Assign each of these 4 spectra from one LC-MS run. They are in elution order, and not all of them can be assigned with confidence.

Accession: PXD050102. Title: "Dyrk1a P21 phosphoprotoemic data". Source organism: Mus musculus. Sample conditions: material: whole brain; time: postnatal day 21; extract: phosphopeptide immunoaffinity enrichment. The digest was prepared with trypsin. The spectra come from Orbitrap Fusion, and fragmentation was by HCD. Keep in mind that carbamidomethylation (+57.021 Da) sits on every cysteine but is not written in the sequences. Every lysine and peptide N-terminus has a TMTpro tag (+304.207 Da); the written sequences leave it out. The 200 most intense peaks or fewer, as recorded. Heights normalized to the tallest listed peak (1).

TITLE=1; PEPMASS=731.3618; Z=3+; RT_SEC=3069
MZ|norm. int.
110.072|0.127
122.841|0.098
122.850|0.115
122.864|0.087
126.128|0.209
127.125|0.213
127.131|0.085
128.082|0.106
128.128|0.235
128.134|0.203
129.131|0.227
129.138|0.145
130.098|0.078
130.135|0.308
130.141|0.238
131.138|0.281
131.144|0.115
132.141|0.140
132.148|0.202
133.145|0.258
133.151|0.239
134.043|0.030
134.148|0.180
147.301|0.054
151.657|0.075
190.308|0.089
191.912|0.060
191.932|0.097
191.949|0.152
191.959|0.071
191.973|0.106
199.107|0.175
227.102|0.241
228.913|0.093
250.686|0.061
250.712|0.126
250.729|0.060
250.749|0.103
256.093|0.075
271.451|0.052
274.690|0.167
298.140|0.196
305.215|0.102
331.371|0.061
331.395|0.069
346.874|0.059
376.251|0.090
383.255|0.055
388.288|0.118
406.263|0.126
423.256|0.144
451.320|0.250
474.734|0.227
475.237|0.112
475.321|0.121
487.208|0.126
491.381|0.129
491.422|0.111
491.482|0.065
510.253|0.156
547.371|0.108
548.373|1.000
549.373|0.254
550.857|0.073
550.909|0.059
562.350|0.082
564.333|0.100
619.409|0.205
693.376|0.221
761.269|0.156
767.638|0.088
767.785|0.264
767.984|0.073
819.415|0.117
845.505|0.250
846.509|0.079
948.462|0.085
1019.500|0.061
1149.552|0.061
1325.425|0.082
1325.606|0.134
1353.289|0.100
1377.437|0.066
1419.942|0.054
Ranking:
1. TASEGS[Phospho]EAETPEAPK (secure)
Intensity explained: 56%
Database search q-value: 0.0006
Annotation:
126.128: reporter
127.125: reporter
127.131: reporter
128.128: reporter
128.134: reporter
129.131: reporter
129.138: reporter
130.135: reporter
130.141: reporter
131.138: reporter
131.144: reporter
132.141: reporter
132.148: reporter
133.145: reporter
133.151: reporter
134.148: reporter
274.690: y2(2+)
298.140: int PEA
305.215: tag ion
406.263: b1
423.256: y5(2+)
451.320: y1
548.373: y2
549.373: y2+i
564.333: b3
619.409: y3
693.376: b4
819.415: b6-H3PO4
845.505: y5
846.509: y5+i
948.462: b7-H3PO4
1019.500: b8-H3PO4

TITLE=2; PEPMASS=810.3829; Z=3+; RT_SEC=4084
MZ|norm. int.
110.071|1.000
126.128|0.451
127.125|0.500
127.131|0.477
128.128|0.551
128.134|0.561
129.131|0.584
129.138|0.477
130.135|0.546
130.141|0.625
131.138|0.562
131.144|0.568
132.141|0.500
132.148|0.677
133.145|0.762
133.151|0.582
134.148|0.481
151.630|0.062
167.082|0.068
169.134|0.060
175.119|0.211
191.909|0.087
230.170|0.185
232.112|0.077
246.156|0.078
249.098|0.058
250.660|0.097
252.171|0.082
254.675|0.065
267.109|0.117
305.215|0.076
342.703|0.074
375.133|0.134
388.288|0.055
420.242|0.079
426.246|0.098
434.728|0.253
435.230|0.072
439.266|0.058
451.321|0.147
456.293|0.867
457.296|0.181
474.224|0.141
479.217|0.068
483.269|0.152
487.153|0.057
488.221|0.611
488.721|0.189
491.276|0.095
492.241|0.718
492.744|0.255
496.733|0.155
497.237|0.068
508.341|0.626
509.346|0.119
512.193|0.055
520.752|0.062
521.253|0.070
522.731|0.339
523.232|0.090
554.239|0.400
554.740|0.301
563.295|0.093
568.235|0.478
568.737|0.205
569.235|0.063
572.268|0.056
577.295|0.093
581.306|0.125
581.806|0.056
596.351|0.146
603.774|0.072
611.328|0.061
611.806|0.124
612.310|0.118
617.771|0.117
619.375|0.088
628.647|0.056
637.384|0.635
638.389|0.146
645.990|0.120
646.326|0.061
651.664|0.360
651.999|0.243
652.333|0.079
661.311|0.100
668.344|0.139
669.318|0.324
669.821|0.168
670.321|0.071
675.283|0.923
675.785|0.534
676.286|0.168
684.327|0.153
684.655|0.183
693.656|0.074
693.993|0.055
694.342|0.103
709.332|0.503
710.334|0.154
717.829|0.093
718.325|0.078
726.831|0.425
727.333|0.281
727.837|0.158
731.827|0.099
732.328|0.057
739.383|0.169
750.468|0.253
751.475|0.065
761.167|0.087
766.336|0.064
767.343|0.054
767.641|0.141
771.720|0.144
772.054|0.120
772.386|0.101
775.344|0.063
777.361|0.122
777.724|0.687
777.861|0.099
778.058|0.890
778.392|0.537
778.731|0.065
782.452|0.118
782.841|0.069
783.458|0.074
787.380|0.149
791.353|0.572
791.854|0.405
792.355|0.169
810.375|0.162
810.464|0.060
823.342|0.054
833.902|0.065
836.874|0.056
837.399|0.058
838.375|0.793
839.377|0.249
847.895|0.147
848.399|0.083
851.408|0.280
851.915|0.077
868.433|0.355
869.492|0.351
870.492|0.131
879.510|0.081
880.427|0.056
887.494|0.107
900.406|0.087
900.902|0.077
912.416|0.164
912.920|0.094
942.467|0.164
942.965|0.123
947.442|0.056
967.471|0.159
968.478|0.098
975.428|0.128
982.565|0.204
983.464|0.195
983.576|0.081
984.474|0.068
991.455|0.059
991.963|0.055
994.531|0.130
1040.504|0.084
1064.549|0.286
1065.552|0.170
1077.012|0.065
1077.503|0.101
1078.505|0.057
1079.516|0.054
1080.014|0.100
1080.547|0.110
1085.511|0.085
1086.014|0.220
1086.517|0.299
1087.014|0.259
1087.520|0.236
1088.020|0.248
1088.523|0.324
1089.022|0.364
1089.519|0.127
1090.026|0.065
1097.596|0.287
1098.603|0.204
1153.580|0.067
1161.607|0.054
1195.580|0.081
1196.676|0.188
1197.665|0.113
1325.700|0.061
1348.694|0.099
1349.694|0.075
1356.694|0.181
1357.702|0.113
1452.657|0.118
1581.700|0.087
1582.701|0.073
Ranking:
1. DSSDEHCVDISSVGT[Phospho]PLAR (probable)
Intensity explained: 48%
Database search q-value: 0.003
Annotation:
110.071: immonium H
126.128: reporter
127.125: reporter
127.131: reporter
128.128: reporter
128.134: reporter
129.131: reporter
129.138: reporter
130.135: reporter
130.141: reporter
131.138: reporter
131.144: reporter
132.141: reporter
132.148: reporter
133.145: reporter
133.151: reporter
134.148: reporter
175.119: y1
246.156: y2
249.098: int EH-H2O
267.109: int EH
305.215: tag ion
375.133: int CVD
420.242: b1
439.266: y4-NH3
456.293: y4
457.296: y4+i
479.217: b6-H2O(2+)
488.221: b6(2+)
488.721: b6(2+)+i
512.193: int HCVD
568.235: b7(2+)
568.737: b7(2+)+i
569.235: b7(2+)+2i
596.351: y6-H3PO4
617.771: b8(2+)
675.283: b9(2+)
675.785: b9(2+)+i
676.286: b9(2+)+2i
709.332: b4
710.334: b4+i
731.827: b10(2+)
732.328: b10(2+)+i
766.336: b11-H2O(2+)
775.344: b11(2+)
782.452: y8-H3PO4
783.458: y8-H3PO4+i
810.375: precursor(3+)
838.375: b5
839.377: b5+i
869.492: y9-H3PO4
870.492: y9-H3PO4+i
880.427: y8
947.442: a6
967.471: y9
968.478: y9+i
975.428: b6
982.565: y10-H3PO4
983.576: y10-H3PO4+i
1080.547: y10
1097.596: y11-H3PO4
1098.603: y11-H3PO4+i
1195.580: y11
1196.676: y12-H3PO4
1356.694: y13-H3PO4
1357.702: y13-H3PO4+i

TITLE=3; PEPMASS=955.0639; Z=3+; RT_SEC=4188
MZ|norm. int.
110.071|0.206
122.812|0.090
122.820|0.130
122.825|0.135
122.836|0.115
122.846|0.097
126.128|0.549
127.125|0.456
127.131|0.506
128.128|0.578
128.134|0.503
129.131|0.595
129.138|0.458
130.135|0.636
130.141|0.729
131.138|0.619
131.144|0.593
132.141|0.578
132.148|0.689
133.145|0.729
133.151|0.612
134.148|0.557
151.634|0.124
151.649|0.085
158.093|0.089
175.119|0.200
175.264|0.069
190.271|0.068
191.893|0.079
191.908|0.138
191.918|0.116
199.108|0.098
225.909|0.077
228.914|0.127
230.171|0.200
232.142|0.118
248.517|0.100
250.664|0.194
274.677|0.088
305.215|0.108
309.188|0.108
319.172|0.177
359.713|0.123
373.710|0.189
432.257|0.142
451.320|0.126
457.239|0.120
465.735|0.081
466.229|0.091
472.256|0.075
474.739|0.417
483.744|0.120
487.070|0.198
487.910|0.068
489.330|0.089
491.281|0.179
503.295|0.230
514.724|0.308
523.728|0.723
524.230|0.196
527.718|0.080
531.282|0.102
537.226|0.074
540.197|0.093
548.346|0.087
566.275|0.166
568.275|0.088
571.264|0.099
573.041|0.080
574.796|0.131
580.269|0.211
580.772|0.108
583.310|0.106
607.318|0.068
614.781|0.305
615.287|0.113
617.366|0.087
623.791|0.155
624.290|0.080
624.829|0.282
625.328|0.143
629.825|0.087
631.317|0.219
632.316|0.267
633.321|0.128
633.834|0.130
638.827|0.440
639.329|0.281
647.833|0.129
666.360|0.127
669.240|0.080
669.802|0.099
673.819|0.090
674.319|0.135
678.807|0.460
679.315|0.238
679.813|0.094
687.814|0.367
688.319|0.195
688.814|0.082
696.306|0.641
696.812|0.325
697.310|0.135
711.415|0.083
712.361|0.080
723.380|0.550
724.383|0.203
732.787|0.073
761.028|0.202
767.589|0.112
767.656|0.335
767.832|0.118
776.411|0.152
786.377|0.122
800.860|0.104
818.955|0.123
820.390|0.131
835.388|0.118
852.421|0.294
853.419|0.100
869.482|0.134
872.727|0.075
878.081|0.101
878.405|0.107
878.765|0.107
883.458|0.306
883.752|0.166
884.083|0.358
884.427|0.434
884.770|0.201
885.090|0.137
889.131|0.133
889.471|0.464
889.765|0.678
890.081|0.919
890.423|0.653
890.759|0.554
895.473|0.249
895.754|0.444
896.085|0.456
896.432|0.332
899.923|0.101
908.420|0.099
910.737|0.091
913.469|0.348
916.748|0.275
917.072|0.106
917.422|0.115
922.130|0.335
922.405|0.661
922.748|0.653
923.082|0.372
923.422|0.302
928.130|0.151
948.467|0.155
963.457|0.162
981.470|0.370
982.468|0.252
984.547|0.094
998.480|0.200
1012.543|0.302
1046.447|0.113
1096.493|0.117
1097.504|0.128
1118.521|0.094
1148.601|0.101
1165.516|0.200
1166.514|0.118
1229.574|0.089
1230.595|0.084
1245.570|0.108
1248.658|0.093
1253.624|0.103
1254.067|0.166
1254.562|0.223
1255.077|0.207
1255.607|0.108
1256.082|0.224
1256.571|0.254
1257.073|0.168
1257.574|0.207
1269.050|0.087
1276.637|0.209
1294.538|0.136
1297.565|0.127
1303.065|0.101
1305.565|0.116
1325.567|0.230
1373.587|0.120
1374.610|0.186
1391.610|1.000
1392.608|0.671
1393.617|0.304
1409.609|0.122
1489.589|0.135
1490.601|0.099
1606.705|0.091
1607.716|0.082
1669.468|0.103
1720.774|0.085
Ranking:
1. S[Phospho]RSESDLSQPES[Phospho]DEEGYALSGR (uncertain)
2. SRS[Phospho]ESDLSQPES[Phospho]DEEGYALSGR (outside chance)
The fragments leave the site open.
Annotation (best match):
126.128: reporter
127.125: reporter
127.131: reporter
128.128: reporter
128.134: reporter
129.131: reporter
129.138: reporter
130.135: reporter
130.141: reporter
131.138: reporter
131.144: reporter
132.141: reporter
132.148: reporter
133.145: reporter
133.151: reporter
134.148: reporter
158.093: y1-NH3
175.119: y1
232.142: y2
305.215: tag ion
309.188: b3-H3PO4(2+)
319.172: y3
373.710: b4-H3PO4(2+)
432.257: y4
474.739: b6-H3PO4(2+)
503.295: y5
514.724: b6-H2O(2+)
523.728: b6(2+)
524.230: b6(2+)+i
531.282: b7-H3PO4(2+)
571.264: b7-H2O(2+)
574.796: b8-H3PO4(2+)
580.269: b7(2+)
580.772: b7(2+)+i
614.781: b8-H2O(2+)
615.287: b8-H2O(2+)+i
617.366: b3-H3PO4
623.791: b8(2+)
624.290: b8(2+)+i
638.827: b9-H3PO4(2+)
639.329: b9-H3PO4(2+)+i
666.360: y6
678.807: b9-H2O(2+)
679.315: b9-H2O(2+)+i
679.813: b9-H2O(2+)+2i
687.814: b9(2+)
688.319: b9(2+)+i
696.306: y13-H3PO4(2+)
696.812: y13-H3PO4(2+)+i
697.310: y13-H3PO4(2+)+2i
723.380: y7
724.383: y7+i
800.860: b11(2+)
835.388: y8-NH3
852.421: y8
853.419: y8+i
922.405: precursor-H3PO4(3+)
922.748: precursor-H3PO4(3+)+i
923.082: precursor-H3PO4(3+)+2i
923.422: precursor-H3PO4(3+)+3i
948.467: b6-H3PO4
963.457: y9-H2O
981.470: y9
982.468: y9+i
1046.447: b6
1096.493: y10
1097.504: y10+i
1165.516: y11-H3PO4
1166.514: y11-H3PO4+i
1276.637: b9-H3PO4
1374.610: b9
1391.610: y13-H3PO4
1392.608: y13-H3PO4+i
1393.617: y13-H3PO4+2i
1489.589: y13
1490.601: y13+i
1606.705: y15-H3PO4
1607.716: y15-H3PO4+i

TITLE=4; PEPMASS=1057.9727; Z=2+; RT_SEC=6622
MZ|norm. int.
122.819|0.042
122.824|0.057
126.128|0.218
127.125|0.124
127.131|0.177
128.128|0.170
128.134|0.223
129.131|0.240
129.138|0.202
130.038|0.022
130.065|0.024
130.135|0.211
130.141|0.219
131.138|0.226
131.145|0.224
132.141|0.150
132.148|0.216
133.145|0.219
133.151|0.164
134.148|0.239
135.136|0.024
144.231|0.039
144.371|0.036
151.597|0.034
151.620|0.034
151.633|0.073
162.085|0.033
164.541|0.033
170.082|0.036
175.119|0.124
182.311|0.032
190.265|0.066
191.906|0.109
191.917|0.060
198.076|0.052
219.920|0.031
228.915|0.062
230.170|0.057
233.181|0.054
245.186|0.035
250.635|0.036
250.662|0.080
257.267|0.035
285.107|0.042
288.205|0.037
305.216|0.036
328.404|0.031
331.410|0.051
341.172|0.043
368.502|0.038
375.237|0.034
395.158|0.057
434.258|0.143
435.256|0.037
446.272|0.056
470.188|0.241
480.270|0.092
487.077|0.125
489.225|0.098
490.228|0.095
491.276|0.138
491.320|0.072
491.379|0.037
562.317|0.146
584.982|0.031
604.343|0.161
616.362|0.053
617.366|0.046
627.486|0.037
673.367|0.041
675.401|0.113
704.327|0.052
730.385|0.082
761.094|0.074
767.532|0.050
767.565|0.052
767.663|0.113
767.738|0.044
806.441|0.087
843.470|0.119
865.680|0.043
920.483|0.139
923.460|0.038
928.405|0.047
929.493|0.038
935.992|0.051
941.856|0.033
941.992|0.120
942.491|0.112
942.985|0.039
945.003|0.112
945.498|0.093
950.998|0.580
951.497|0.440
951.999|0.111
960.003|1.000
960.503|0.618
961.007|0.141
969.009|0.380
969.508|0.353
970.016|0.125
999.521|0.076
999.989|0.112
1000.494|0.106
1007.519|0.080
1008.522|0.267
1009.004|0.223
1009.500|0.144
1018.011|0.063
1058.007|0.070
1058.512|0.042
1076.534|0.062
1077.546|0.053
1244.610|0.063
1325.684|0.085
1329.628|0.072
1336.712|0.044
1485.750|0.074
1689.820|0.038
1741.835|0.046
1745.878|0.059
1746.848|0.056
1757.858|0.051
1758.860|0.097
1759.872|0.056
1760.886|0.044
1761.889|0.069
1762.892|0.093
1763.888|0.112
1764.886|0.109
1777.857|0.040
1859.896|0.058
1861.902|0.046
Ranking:
1. EQLMNSS[Phospho]LGS[Phospho]GTASLR (probable)
Intensity explained: 32%
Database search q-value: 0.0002
Annotation:
126.128: reporter
127.125: reporter
127.131: reporter
128.128: reporter
128.134: reporter
129.131: reporter
129.138: reporter
130.135: reporter
130.141: reporter
131.138: reporter
131.145: reporter
132.141: reporter
132.148: reporter
133.145: reporter
133.151: reporter
134.148: reporter
175.119: y1
288.205: y2
305.216: tag ion
375.237: y3
434.258: b1
446.272: y4
562.317: b2
604.343: y6
673.367: y7-H3PO4
675.401: b3
730.385: y8-H3PO4
806.441: b4
843.470: y9-H3PO4
920.483: b5
1007.519: b6
1076.534: b7-H3PO4
1077.546: b7-H3PO4+i